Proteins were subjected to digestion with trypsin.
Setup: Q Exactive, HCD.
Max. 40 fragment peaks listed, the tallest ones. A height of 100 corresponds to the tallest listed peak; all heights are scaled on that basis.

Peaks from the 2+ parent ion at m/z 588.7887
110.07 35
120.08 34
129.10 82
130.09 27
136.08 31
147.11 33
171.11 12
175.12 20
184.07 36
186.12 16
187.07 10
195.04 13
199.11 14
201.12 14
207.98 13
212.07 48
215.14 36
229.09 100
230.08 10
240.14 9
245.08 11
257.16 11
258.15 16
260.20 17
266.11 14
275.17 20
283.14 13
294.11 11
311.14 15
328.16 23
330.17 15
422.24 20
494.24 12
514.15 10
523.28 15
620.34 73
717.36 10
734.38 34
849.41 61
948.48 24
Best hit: NNVDNPTFQK
How sure: 99%
Other possibilities: none in contention
Mods: none
Elemental formula: C50H77N15O18
Mass error: +4.9 ppm
Explained intensity: 65%
Cleavages seen: 7 of 9
Observed mass: 1175.563 Da
Marked peaks: 120.08 (imm(F)); 129.10 (y1-H2O); 130.09 (y1-NH3); 147.11 (y1); 171.11 (PT-CO internal); 199.11 (PT internal); 212.07 (b2-NH3); 229.09 (b2); 230.08 (DN internal); 257.16 (y2-H2O); 258.15 (y2-NH3); 275.17 (y2); 311.14 (b3-NH3); 328.16 (b3); 422.24 (y3); 620.34 (y5); 717.36 (y6-NH3); 734.38 (y6); 849.41 (y7); 948.48 (y8)